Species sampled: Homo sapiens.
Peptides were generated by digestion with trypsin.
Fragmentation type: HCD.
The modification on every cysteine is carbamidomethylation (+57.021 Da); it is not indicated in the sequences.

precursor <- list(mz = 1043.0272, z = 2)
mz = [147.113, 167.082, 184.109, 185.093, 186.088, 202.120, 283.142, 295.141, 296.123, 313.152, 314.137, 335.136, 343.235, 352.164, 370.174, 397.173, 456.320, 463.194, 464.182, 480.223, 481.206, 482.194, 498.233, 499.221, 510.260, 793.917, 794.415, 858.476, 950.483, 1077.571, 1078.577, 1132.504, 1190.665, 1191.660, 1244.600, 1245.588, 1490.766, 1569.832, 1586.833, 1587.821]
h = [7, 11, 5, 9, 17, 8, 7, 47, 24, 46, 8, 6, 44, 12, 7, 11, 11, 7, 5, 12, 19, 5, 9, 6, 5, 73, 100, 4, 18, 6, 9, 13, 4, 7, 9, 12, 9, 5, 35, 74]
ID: ANPSQPPSDLGYTWN(deam)IPVK
Reliability: secure, 99%
Modified residues: deamidation on N15
Formula: C95H141N23O30
Theoretical neutral mass: 2084.0215 Da
Share of listed intensity explained: 66%
Backbone bonds with an ion: 9 of 18
From protein: Glutamyl aminopeptidase (ENPEP, Q07075)
Residues: 566-584
Taxon: Homo sapiens
Neutral mass: 2084.040 Da
Annotated peaks: [(147.113, "y1"), (167.082, "int(PS-H2O)"), (185.093, "int(PS)"), (186.088, "b2"), (283.142, "b3"), (295.141, "int(PSQ-H2O)"), (313.152, "int(PSQ)"), (343.235, "y3"), (352.164, "b4-H2O"), (370.174, "b4"), (397.173, "int(PPSD)"), (456.320, "y4"), (480.223, "b5-H2O"), (481.206, "b5-NH3"), (498.233, "b5"), (510.260, "int(PPSDL)"), (794.415, "y14++"), (858.476, "y7"), (950.483, "y17++"), (1490.766, "y13"), (1587.821, "y14")]